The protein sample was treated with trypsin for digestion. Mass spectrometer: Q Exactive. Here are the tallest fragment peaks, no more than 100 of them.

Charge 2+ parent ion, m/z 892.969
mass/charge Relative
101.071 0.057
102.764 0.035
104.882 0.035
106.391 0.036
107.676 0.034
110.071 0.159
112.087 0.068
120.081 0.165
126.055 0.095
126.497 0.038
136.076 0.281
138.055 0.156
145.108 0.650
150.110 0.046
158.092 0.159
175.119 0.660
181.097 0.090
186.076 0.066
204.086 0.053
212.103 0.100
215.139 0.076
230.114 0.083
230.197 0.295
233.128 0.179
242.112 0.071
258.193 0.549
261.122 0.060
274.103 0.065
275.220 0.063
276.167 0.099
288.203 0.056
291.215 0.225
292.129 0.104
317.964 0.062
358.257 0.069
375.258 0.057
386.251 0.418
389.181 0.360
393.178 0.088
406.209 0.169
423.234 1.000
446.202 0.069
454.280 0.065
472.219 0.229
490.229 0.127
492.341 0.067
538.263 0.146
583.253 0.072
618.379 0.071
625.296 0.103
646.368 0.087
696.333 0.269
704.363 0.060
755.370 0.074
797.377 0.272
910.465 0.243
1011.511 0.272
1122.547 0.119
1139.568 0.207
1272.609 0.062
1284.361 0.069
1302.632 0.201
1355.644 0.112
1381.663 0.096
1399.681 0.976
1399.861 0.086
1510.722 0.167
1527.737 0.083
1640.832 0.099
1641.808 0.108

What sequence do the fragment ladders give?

The precursor has m/z 892.969 and charge 2+, which gives a neutral mass of 1783.923 Da.

y-ion ladder, read starting at the C-terminus, from H2O plus a proton (19.018):
y1 175.119: +156.101 = R
y2 276.167: +101.048 = T
y3 423.234: +147.067 = F
y4 538.263: +115.029 = D
y5 625.296: +87.033 = S
y6 696.333: +71.037 = A
y7 797.377: +101.044 = T
y8 910.465: +113.088 = L/I
y9 1011.511: +101.046 = T
y10 1139.568: +128.057 = Q
y11 1302.632: +163.064 = Y
y12 1399.681: +97.049 = P
y13 1527.737: +128.056 = Q
Delta (MH+ - last y): 257.19 = L/I with the terminal +144.10

Starting from a proton (1.007), the b series reads from the N-terminus:
b1 258.193: +257.186 = L/I with the terminal +144.10
b2 386.251: +128.058 = Q
b4 646.368: +260.117 = a gap that fits L/I + M(+15.99), or P + Y (order open)

Matched to [iTRAQ4plex]-LQPYQTITASDFTR, 1783.923 Da calc. Caveat: nothing in these steps tells L from I.

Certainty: secure
Peak assignments: 101.07 -> immonium Q, 112.09 -> immonium R-NH3, 120.08 -> immonium F, 136.08 -> immonium Y, 145.11 -> whole tag, 158.09 -> y1-NH3, 175.12 -> y1, 212.10 -> int. QT-H2O, 215.14 -> int. TI, 230.11 -> int. QT, 230.20 -> a1, 233.13 -> int. PY-CO, 258.19 -> b1, 261.12 -> int. PY, 274.10 -> int. ASD, 276.17 -> y2, 292.13 -> int. YQ, 358.26 -> a2, 386.25 -> b2, 389.18 -> int. QPY, 393.18 -> int. YQT, 406.21 -> y3-NH3, 423.23 -> y3, 490.23 -> int. PYQT, 538.26 -> y4, 625.30 -> y5, 646.37 -> b4, 696.33 -> y6, 704.36 -> int. PYQTIT, 755.37 -> y13-H2O++, 797.38 -> y7, 910.47 -> y8, 1011.51 -> y9, 1122.55 -> y10-NH3, 1139.57 -> y10, 1302.63 -> y11, 1381.66 -> y12-H2O, 1399.68 -> y12, 1510.72 -> y13-NH3, 1527.74 -> y13